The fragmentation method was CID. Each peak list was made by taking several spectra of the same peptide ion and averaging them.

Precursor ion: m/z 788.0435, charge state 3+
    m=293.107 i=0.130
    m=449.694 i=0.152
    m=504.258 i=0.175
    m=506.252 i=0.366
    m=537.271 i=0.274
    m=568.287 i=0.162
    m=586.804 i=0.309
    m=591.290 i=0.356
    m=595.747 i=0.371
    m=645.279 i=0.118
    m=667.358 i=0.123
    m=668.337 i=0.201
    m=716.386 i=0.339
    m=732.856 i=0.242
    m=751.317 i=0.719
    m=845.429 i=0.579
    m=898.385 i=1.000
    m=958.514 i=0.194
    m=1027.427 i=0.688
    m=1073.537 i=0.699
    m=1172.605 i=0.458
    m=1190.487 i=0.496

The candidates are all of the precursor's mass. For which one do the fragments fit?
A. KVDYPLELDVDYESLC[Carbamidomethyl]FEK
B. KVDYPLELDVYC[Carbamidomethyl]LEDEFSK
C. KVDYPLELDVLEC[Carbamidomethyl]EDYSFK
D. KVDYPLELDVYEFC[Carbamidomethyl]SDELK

Candidate D, KVDYPLELDVYEFC[Carbamidomethyl]SDELK.

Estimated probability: 0.99
Peak annotations:
- int YE, 293.11
- y7^2+, 449.69
- y4, 504.26
- b4, 506.25
- b9^2+, 537.27
- int PLELD, 568.29
- b10^2+, 586.80
- y5, 591.29
- y9^2+, 595.75
- y10^2+, 645.28
- int PLELDV, 667.36
- b11^2+, 668.34
- b6, 716.39
- b12^2+, 732.86
- y6, 751.32
- b7, 845.43
- y7, 898.39
- b8, 958.51
- y8, 1027.43
- b9, 1073.54
- b10, 1172.61
- y9, 1190.49